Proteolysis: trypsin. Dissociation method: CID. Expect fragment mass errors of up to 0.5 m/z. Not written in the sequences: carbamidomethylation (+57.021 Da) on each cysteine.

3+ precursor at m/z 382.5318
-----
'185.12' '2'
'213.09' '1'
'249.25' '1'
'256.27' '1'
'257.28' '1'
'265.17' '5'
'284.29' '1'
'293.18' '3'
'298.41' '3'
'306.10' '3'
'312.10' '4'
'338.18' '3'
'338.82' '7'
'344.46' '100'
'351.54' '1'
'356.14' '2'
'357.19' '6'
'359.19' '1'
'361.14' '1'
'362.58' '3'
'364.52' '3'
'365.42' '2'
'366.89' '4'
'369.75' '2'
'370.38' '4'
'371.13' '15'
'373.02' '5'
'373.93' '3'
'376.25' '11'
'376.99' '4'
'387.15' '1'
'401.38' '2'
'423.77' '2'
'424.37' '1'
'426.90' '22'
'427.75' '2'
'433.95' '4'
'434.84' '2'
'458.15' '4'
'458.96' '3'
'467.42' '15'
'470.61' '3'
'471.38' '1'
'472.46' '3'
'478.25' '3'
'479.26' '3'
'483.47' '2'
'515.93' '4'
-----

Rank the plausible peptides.
DPSNHHLLGR
Confidence in the match: very high, 98%
Other candidates: none

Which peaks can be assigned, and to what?
y9+++ or b6++ = 344.46 | y8++ = 467.42

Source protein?
Regulator of microtubule dynamics protein 2 (A0A8W8I2W4), residues 267 to 276 (other genes whose proteins hold it: 2).